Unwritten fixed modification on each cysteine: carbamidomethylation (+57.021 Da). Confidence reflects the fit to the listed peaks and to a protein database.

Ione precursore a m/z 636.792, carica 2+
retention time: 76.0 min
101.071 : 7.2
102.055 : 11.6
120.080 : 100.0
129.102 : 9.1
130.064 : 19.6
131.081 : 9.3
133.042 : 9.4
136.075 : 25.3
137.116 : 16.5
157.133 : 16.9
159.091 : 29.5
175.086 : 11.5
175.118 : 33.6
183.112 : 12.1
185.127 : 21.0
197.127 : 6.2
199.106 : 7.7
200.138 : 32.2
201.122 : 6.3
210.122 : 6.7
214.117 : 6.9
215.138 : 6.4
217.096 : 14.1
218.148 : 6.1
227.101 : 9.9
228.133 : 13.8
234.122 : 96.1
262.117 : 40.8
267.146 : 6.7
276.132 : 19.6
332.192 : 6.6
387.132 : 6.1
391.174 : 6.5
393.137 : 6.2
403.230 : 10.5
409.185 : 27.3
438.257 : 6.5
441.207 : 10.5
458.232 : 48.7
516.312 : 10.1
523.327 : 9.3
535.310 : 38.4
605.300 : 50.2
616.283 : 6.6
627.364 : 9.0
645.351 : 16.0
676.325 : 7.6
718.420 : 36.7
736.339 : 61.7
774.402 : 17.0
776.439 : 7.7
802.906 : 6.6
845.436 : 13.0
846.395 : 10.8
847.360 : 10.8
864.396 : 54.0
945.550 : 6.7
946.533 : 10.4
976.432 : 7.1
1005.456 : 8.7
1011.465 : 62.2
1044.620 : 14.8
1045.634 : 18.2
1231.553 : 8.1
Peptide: NFFQMFPADR (prob. 0.99)
Molecular formula: C59H81N15O15S
Calculated monoisotopic mass: 1271.5757 Da
Bond coverage: 6 of 9
From protein: 1-phosphatidylinositol 4,5-bisphosphate phosphodiesterase beta-2 (PLCB2, Q00722)
Location: 169-178
Order taken from the database: N1-F2, P7-D9
Ion assignments: 175.118 [y1], 458.232 [y4], 605.300 [y5], 736.339 [y6], 864.396 [y7], 1011.465 [y8], 262.117 [b2], 409.185 [b3], 441.207 [y4-NH3], 846.395 [y7-H2O], 391.174 [b3-H2O], 234.122 [a2], 276.132 [int(FQ)], 101.071 [Imm-Q], 120.080 [Imm-F]

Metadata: The sample was obtained from Homo sapiens. Sample details: extract: whole proteome; method: triplex SILAC (light/medium/heavy), basic reversed-phase fractionation, Q Exactive; silac mix: light lenalidomide 1 uM, medium lenalidomide 10 uM, heavy DMSO; fraction: 22. Protease for the digest: trypsin. Fragmented using HCD.